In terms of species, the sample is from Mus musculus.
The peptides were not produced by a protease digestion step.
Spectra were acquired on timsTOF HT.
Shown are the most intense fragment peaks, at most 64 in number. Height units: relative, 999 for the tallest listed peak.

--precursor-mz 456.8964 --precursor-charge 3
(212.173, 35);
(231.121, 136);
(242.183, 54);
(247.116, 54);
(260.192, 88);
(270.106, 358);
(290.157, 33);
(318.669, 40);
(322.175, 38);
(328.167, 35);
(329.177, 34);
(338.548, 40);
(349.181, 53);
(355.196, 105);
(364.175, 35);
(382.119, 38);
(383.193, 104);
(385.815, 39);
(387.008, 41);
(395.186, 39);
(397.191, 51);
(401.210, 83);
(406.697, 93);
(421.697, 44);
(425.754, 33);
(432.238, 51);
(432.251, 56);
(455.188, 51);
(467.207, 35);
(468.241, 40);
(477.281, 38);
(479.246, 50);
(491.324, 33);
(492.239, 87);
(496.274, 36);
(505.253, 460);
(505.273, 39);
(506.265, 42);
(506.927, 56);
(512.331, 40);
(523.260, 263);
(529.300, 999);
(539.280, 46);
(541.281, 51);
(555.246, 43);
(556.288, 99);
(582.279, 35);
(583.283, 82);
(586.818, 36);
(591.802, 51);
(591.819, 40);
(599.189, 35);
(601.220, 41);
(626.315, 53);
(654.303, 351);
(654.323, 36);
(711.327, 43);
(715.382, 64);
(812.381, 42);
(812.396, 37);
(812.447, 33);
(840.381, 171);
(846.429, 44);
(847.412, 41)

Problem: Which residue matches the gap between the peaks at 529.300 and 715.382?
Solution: The observed gap, 186.082, agrees with the residue mass of tryptophan (W), 186.079.

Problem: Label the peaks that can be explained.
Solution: y2 = 260.192 | y4 = 432.251 | y5 = 529.300 | y6 = 715.382 | y7 = 846.429 | y8^2 = 492.239 | y9^2 = 556.288 | y10^2 = 591.802 | b5 = 523.260 | b6 = 654.303 | b7 = 840.381 | b10^2 = 555.246 | y6-H2O^2 = 349.181 | b5-H2O = 505.253 | a7 = 812.381 | internal-PGD = 270.106 | internal-PGDI = 383.193 | internal-HMW = 455.188 | internal-AKHM = 468.241 | internal-KHMW = 583.283

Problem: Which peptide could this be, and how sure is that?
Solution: DAAKHMWPGDIK
Confidence: firm, 99%

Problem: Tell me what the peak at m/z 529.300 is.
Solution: Assignment for m/z 529.300: y5, i.e. the last 5 residues (PGDIK), charge 1+.

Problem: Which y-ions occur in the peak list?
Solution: y2, y4, y5, y6, y7, y8, y9 and y10.

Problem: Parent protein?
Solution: Pancreatic alpha-amylase 2a5 (Amy2a5, P00688), residues 209 to 220; number of other genes with the same peptide: 2.

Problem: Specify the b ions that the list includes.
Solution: b5, b6, b7 and b10.